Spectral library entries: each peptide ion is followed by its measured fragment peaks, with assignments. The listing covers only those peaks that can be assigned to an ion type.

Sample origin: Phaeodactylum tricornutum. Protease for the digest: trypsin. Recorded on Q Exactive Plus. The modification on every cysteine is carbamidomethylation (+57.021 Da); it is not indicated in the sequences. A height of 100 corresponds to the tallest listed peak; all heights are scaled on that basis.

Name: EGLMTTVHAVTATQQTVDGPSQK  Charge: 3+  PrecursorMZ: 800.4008
169.060 14 b2-H2O
173.091 10 y3-NH3++
187.071 29 b2
209.102 9 int HA
212.102 12 int TQ-H2O
230.112 20 int TQ
257.124 7 int QQ
257.159 8 y2-H2O
258.144 13 y2-NH3
275.170 8 y2
282.145 8 b3-H2O
300.154 26 b3
308.169 11 int VHA
409.218 8 int TVHA
459.255 19 y4
471.237 7 y9-H2O++
498.267 7 y5-H2O
499.250 8 y5-NH3
514.232 7 b5-H2O
516.276 100 y5
535.265 7 y10-H2O++
613.292 8 y6-H2O
631.301 60 y6
712.363 7 y7-H2O
730.371 33 y7
831.417 47 y8
851.402 11 b8-H2O
869.416 9 b8
922.442 17 b9-H2O
940.455 16 b9
941.459 16 y9-H2O
942.452 30 b18++
959.478 23 y9
1021.510 16 b10-H2O
1039.519 17 b10
1070.506 14 y10-NH3
1087.531 9 y10
1122.558 10 b11-H2O
1188.576 8 y11
1193.598 11 b12-H2O
1294.641 10 b13-H2O
Estimated probability: 0.99

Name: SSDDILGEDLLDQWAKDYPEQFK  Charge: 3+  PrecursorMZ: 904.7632
272.088 13 b3-H2O
290.097 26 b3
294.180 16 y2
300.082 9 int SDD-H2O
302.097 13 int GED
318.092 15 int SDD
355.161 12 int PEQ
387.116 14 b4-H2O
404.227 8 y3-H2O
405.124 100 b4
415.181 14 int LGED
490.213 52 a5
518.206 19 b5
648.338 61 y5
811.397 49 y6
926.424 12 y7
1041.484 12 y17++
1054.523 14 y8
1125.557 29 y9
1311.621 16 y10
1554.706 15 y12
Estimated probability: 0.99

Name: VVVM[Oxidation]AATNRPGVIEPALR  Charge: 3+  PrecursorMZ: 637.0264
141.102 11 int PA-CO
155.081 6 int PG
158.091 5 y1-NH3
169.096 4 int PA
171.149 62 a2
175.118 42 y1
191.085 4 int M[Oxidation]A-CO
199.143 56 b2
216.098 5 int TN
219.079 5 int M[Oxidation]A
247.110 13 int VM[Oxidation]
298.211 9 b3
318.148 7 int VM[Oxidation]A
346.177 4 int VVM[Oxidation]
359.239 14 y3
439.264 5 y4-NH3
456.292 34 y4
611.357 7 y11++
661.878 20 y12++
697.397 43 y13++
732.915 100 y14++
774.434 43 y15-CH4SO++
797.923 5 y15-NH3++
806.433 31 y15++
823.967 58 y16-CH4SO++
855.966 20 y16++
951.562 21 y9
Estimated probability: 0.99